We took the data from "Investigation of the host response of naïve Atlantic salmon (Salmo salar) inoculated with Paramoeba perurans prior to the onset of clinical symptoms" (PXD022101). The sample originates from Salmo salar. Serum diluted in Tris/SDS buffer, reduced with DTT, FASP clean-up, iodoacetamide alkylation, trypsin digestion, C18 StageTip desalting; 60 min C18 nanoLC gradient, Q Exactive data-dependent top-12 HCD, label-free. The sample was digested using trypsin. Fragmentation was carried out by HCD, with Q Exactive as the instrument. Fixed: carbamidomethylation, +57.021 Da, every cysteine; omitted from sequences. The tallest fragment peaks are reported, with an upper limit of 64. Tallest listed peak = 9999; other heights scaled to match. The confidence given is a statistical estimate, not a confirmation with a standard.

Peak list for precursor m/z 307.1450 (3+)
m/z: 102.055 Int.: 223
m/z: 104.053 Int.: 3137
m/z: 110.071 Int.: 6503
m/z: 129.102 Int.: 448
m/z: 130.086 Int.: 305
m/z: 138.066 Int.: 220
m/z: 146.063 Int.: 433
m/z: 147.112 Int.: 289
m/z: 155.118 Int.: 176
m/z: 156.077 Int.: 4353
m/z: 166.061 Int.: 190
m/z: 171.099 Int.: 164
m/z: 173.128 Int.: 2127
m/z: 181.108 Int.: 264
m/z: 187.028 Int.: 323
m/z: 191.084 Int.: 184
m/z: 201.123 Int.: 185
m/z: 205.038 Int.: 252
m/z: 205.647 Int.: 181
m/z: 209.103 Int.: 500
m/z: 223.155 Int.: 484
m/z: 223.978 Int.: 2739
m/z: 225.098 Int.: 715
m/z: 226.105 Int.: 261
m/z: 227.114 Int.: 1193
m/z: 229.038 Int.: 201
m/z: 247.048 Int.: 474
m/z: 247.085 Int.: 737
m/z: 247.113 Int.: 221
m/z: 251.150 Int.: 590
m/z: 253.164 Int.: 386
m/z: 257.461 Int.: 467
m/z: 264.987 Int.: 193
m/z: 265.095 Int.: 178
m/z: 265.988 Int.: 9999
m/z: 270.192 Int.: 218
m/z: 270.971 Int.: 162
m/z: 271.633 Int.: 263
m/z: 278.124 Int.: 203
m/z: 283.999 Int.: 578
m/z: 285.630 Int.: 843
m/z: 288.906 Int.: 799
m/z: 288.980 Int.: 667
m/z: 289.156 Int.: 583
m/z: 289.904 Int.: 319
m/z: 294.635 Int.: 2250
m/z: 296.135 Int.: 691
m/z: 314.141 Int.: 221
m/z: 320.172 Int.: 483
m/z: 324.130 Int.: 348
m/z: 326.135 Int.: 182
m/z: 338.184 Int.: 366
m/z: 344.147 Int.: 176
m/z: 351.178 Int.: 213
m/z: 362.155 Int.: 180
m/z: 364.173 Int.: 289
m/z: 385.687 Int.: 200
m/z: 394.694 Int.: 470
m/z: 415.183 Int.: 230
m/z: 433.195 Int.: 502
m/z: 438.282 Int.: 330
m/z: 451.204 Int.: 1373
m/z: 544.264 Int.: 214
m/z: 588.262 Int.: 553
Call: MSLHSHAH (confident, 99%)
Modifications: none; Formula: C38H58N14O11S; Precursor mass error: +0.2 ppm; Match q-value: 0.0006; Specificity: one end was not made by the enzyme; Order taken from the database: none
Fragment annotation: 156.08 (y1+), 227.11 (y2+), 364.17 (y3+), 451.20 (y4+), 226.11 (y4++), 588.26 (y5+), 294.64 (y5++), 351.18 (y6++), 394.69 (y7++), 138.07 (y1-H2O+), 209.10 (y2-H2O+), 433.20 (y4-H2O+), 285.63 (y5-H2O++), 385.69 (y7-H2O++), 191.08 (a2+), 173.13 (int SL-CO), 201.12 (int SL), 223.16 (int LH-CO), 225.10 (int HS), 251.15 (int LH), 278.12 (int SHA-H2O), 296.14 (int SHA), 320.17 (int SLH-H2O), 338.18 (int SLH), 344.15 (int HSH-H2O), 362.16 (int HSH), 104.05 (Imm-M), 110.07 (Imm-H)